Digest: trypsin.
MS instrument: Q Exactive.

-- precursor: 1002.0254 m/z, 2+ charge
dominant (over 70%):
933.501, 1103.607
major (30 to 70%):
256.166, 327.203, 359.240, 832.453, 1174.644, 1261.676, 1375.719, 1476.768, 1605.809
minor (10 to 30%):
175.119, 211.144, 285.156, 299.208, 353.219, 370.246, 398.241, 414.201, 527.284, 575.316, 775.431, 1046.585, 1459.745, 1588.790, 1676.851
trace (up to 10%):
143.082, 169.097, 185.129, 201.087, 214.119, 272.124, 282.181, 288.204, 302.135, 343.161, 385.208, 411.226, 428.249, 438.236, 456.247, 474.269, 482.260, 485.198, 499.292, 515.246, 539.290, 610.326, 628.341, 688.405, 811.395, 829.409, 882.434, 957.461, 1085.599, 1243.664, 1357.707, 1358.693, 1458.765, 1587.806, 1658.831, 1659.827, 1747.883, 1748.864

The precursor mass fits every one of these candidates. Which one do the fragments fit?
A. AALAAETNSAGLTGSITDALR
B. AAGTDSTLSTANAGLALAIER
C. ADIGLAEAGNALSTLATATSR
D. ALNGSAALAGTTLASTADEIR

Best fit: A
A count of matched b and y ions gives 25 for A, 2 for B, 1 for C and 3 for D.

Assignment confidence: 99%
Ions assigned:
mz,ion
143.082,b2
175.119,y1
185.129,int. AL
201.087,int. AE
256.166,b3
272.124,int. AAE
288.204,y2
299.208,a4
302.135,int. AET
327.203,b4
359.240,y3
370.246,a5
385.208,int. LAAE
398.241,b5
474.269,y4
499.292,a6
527.284,b6
575.316,y5
610.326,b7-H2O
688.405,y6
775.431,y7
811.395,b9-H2O
829.409,b9
832.453,y8
882.434,b10-H2O
933.501,y9
957.461,b11
1046.585,y10
1085.599,y11-H2O
1103.607,y11
1174.644,y12
1243.664,y13-H2O
1261.676,y13
1357.707,y14-H2O
1358.693,y14-NH3
1375.719,y14
1458.765,y15-H2O
1459.745,y15-NH3
1476.768,y15
1587.806,y16-H2O
1588.790,y16-NH3
1605.809,y16
1658.831,y17-H2O
1659.827,y17-NH3
1676.851,y17
1747.883,y18